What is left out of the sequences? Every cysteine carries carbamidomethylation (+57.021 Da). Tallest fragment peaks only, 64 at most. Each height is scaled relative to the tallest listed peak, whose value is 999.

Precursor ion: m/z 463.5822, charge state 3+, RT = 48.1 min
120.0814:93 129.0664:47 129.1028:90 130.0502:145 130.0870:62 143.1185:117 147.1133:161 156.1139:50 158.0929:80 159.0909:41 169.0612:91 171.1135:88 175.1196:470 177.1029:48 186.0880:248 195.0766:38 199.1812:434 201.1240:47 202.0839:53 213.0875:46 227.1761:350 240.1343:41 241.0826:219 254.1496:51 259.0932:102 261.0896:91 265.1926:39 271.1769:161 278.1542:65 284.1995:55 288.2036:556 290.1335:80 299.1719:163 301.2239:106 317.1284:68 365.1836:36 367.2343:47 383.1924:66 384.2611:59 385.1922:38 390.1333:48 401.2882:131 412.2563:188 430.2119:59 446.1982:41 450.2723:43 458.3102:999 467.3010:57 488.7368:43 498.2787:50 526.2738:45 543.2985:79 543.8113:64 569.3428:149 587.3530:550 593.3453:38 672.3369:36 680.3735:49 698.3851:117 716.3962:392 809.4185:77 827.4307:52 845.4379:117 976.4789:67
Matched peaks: 458.3102 (y_4), 288.2036 (y_2), 587.3530 (y_5), 175.1196 (y_1), 199.1812 (a_2), 716.3962 (y_6), 227.1761 (b_2), 186.0880 (int(GQ)), 241.0826 (int(EE-H2O)), 412.2563 (b_4), 299.1719 (int(LGQ)), 271.1769 (y_2-NH3), 569.3428 (y_5-H2O), 401.2882 (y_3), 698.3851 (y_6-H2O), 143.1185 (int(LG-CO)), 845.4379 (y_7), 259.0932 (int(EE)), 261.0896 (int(ME)), 171.1135 (int(LG)), 158.0929 (y_1-NH3), 543.2985 (b_5), 317.1284 (int(GQM)), 976.4789 (y_8), 384.2611 (y_3-NH3), 430.2119 (int(LGQM)), 284.1995 (b_3), 827.4307 (y_7-H2O), 390.1333 (int(MEE)), 526.2738 (b_5-NH3), 672.3369 (b_6)
Assignment: LLGQMEEEGILR as its M+1 isotope - 0.99
Theoretical neutral mass: 1386.7177 Da | Backbone bonds with an ion: 10 of 11 | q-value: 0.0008 | Protein's organism: Homo sapiens | Order not shown by the fragments: none

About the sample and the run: The sample originates from Homo sapiens. Enzyme: trypsin. Note that the data were acquired on Q Exactive with HCD fragmentation.